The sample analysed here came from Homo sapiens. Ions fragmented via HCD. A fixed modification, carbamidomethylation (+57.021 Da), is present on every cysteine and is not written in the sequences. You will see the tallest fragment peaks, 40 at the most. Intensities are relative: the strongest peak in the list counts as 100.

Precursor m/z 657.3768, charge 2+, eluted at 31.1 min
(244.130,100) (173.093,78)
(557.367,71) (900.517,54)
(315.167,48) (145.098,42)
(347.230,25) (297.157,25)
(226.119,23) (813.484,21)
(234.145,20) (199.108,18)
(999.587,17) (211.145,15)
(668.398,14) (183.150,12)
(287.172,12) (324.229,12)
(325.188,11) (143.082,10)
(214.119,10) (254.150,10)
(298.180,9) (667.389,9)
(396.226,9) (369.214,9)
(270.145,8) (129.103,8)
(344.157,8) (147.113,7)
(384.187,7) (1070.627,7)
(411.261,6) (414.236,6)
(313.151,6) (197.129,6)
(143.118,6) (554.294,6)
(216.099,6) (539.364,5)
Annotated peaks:
147.11 y1 +K
234.15 y2 +S
347.23 y3 +L
557.37 y5 +PI
813.48 y8 +GAQ
900.52 y9 +S
999.59 y10 +V
1070.63 y11 +A
173.09 b2 +TA
244.13 b3 +A
315.17 b4 +A
414.24 b5 +V
129.10 y1-H2O
668.40 y6-NH3
226.12 b3-H2O
297.16 b4-H2O
396.23 b5-H2O
145.10 a2
287.17 a4
143.08 int(AA)
183.15 int(PI-CO)
211.15 int(PI)
214.12 int(AAA)
216.10 int(SGA)
324.23 int(PIL)
344.16 int(SGAQ)
411.26 int(PILS)
Likeliest peptide: TAAAVSGAQPILSK
Assignment confidence: very strong
Not ruled out: none
Formula: C57H100N16O19; Bonds covered: 9 of 13; Precursor neutral mass: 1312.739 Da